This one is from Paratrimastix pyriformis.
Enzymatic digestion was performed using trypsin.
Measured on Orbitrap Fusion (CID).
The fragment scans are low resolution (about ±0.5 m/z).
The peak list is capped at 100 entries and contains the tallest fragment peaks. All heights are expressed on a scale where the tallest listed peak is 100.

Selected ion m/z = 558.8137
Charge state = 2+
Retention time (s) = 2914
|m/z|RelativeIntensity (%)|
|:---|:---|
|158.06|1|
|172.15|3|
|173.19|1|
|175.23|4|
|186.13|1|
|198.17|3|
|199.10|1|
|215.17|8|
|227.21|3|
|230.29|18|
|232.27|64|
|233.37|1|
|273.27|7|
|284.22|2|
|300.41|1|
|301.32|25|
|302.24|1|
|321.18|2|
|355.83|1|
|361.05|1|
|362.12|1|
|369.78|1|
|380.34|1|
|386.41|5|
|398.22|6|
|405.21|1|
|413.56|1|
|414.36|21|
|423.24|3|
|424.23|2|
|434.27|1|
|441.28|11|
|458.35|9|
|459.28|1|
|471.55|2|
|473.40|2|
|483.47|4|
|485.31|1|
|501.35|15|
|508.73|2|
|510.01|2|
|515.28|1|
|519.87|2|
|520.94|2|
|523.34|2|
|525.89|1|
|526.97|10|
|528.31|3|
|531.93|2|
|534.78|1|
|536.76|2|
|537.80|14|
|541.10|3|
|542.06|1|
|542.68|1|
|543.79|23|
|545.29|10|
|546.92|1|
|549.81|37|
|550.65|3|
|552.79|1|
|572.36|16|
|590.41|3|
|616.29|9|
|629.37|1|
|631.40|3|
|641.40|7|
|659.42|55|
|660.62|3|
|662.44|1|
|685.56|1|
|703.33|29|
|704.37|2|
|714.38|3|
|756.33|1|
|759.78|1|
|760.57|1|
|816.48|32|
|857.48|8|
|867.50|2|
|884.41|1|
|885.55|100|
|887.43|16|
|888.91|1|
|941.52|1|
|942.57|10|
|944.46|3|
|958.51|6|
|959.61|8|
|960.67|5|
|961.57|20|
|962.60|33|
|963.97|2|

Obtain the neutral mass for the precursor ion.
First m/z − 1.00728, then × 2: 1115.613 Da.

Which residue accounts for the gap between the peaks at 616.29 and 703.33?
The peaks are 87.04 apart, matching serine (S) with residue mass 87.03.

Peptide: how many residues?
9 residues.

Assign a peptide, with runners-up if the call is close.
(+229.16)-ALSASPEGR (confidence 99%)

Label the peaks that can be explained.
175.23	y1
232.27	y2
458.35	y4
545.29	y5
616.29	y6
703.33	y7
816.48	y8
301.32	b1
414.36	b2
501.35	b3
572.36	b4
659.42	b5
885.55	b7
942.57	b8
215.17	y2-NH3
441.28	y4-NH3
528.31	y5-NH3
483.47	b3-H2O
641.40	b5-H2O
867.50	b7-H2O
386.41	a2
549.81	parent-H2O^2
459.28	y4 isotope
704.37	y7 isotope

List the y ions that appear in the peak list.
y1, y2, y4, y5, y6, y7 and y8.

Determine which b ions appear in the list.
b1, b2, b3, b4, b5, b7 and b8.